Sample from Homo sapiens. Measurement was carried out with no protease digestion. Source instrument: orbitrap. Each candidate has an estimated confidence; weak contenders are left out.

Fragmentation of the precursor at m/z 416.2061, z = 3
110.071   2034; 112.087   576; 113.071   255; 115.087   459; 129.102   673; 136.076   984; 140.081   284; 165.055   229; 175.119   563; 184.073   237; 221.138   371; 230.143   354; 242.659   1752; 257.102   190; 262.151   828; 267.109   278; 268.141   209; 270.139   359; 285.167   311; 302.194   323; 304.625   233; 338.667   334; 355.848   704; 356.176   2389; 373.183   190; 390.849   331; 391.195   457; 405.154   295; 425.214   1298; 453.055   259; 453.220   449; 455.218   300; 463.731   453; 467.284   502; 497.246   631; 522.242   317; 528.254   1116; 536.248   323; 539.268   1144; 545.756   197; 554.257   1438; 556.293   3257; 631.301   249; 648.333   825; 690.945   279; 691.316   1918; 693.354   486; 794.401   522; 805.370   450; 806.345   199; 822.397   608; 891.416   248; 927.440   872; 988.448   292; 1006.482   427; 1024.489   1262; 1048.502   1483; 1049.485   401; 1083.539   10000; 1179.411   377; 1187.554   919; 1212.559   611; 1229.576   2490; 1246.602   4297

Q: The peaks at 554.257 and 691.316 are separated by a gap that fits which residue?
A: The match is histidine (H): gap 137.059, residue mass 137.059.

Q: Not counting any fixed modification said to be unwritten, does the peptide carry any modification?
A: Negative.

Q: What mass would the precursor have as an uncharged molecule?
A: Using (m/z − 1.00728) × 3, the mass is 1245.596 Da.

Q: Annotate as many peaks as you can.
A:
425.214 y3 +SRY
554.257 y4 +E
691.316 y5 +H
806.345 y6 +D
545.756 y8 2+ +QR
285.167 b2 +RQ
221.138 b3 2+ +R
556.293 b4 +D
693.354 b5 +H
822.397 b6 +E
455.218 b7 2+ +S
536.248 y4-H2O
268.141 b2-NH3
539.268 b4-NH3
270.139 b4-NH3 2+
338.667 b5-NH3 2+
805.370 b6-NH3
891.416 b7-H2O
1048.502 b8-NH3
794.401 a6
1246.602 parent
373.183 internal ESR
110.071 H immonium
112.087 R-NH3 immonium
136.076 Y immonium

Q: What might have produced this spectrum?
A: RQRDHESRY (0.99)